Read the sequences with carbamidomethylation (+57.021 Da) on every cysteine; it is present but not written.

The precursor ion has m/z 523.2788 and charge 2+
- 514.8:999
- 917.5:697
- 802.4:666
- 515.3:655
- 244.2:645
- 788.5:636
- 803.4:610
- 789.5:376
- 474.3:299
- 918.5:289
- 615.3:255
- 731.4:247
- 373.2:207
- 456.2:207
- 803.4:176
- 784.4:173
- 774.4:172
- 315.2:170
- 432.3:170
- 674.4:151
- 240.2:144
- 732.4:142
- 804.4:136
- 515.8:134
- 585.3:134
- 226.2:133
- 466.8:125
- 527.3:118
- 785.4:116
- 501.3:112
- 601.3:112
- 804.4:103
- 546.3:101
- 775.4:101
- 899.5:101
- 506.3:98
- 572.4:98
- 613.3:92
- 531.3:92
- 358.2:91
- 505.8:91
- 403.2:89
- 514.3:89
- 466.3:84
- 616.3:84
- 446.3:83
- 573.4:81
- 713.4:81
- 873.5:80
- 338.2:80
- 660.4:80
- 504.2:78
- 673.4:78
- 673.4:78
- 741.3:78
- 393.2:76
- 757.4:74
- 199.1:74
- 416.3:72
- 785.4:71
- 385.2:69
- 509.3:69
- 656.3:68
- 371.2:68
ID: KEDTGVTAPK - 0.99
Modifications: none | Formula: C44H76N12O17 | Theoretical neutral mass: 1044.5451 Da | Cleavages seen: 9 of 9 | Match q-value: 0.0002 | From protein: Tricalbin-1 (TCB1, Q12466) | Organism: Saccharomyces cerevisiae | Termini: one end was not made by the enzyme
Peak annotations: 226.2 y2-H2O | 240.2 b2-H2O | 244.2 y2 | 315.2 y3 | 373.2 b3 | 416.3 y4 | 446.3 a4 | 456.2 b4-H2O | 474.3 b4 | 515.3 y5 | 531.3 b5 | 572.4 y6 | 613.3 b6-NH3 | 656.3 y7-NH3 | 673.4 y7 | 713.4 b7-H2O | 731.4 b7 | 732.4 b7 iso1 | 774.4 a8 | 784.4 b8-H2O | 788.5 y8 | 789.5 y8 iso1 | 802.4 b8 | 899.5 b9 | 917.5 y9 | 918.5 y9 iso1

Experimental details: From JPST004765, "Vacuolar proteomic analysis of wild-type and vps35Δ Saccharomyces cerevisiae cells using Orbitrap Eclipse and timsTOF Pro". The analysed material came from Saccharomyces cerevisiae. Sample details: strain: BY4741; material: isolated vacuoles; genotype: wild type; time: stationary phase. For digestion, trypsin was used. The fragment scans are low resolution (about ±0.5 m/z).